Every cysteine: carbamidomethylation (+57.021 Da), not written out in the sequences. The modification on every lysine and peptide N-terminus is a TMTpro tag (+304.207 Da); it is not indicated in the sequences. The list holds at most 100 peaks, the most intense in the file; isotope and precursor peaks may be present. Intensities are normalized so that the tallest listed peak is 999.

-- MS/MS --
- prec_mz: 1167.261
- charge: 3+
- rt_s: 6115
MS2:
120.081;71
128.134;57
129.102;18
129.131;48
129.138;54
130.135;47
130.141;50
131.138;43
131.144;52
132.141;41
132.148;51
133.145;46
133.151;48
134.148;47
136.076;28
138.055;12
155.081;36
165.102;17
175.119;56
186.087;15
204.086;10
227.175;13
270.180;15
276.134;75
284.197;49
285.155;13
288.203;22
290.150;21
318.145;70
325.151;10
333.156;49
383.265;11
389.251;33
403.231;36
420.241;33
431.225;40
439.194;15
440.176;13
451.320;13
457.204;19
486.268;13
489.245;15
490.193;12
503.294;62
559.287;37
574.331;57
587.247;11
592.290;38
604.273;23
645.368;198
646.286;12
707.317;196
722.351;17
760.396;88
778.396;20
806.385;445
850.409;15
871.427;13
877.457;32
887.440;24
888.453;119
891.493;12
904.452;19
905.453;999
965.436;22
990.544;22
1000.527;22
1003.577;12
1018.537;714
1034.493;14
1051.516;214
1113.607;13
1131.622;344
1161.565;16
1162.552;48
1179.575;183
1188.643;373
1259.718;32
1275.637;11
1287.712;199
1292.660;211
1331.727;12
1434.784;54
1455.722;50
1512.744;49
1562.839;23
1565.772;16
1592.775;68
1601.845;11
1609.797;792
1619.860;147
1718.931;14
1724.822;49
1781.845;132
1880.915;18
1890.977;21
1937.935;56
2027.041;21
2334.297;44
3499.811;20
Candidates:
1. DGDDVVILGVFQGVGDPGYLQYQDAANTLR (prob. 0.99)
PTMs: only the fixed ones | Monoisotopic mass: 3498.7592 Da | Intensity explained: 94% | Cleavages seen: 28 of 29 | Protein match: Protein disulfide-isomerase A4 (Pdia4, P38659)
Assignments: 120.081 imm F; 128.134 reporter; 129.131 reporter; 129.138 reporter; 130.135 reporter; 130.141 reporter; 131.138 reporter; 131.144 reporter; 132.141 reporter; 132.148 reporter; 133.145 reporter; 133.151 reporter; 134.148 reporter; 136.076 imm Y; 155.081 PG internal; 175.119 y1; 186.087 QG internal; 227.175 IL internal; 270.180 LGV internal; 276.134 FQ internal; 284.197 ILG internal; 285.155 QGV internal; 288.203 y2; 318.145 PGY internal; 333.156 FQG internal; 383.265 VILG internal; 389.251 y3; 420.241 b1; 486.268 y4-NH3; 503.294 y4; 559.287 PGYLQ internal; 574.331 y5; 592.290 b3; 645.368 y6; 707.317 b4; 722.351 PGYLQY internal; 760.396 y7; 806.385 b5; 871.427 y8-NH3; 877.457 a6; 887.440 b6-H2O; 888.453 y8; 905.453 b6; 990.544 a7; 1000.527 b7-H2O; 1018.537 b7; 1034.493 y9-NH3; 1051.516 y9; 1113.607 b8-H2O; 1131.622 b8; 1162.552 y10-NH3; 1179.575 y10; 1188.643 b9; 1259.718 a10; 1275.637 y11-NH3; 1287.712 b10; 1292.660 y11; 1434.784 b11; 1455.722 y12; 1512.744 y13; 1562.839 b12; 1592.775 y14-NH3; 1601.845 b13-H2O; 1609.797 y14; 1619.860 b13; 1718.931 b14; 1724.822 y15; 1781.845 y16; 1880.915 y17; 1890.977 b16; 1937.935 y18; 2027.041 b18-H2O

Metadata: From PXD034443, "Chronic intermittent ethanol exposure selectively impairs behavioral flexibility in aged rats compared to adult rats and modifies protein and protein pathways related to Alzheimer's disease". Species: Rattus norvegicus. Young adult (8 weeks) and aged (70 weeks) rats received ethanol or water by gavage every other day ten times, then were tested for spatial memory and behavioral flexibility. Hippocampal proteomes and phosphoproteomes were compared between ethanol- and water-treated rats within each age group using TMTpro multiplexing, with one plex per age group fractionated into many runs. The proteins had been digested by trypsin. These spectra were measured on Q Exactive HF.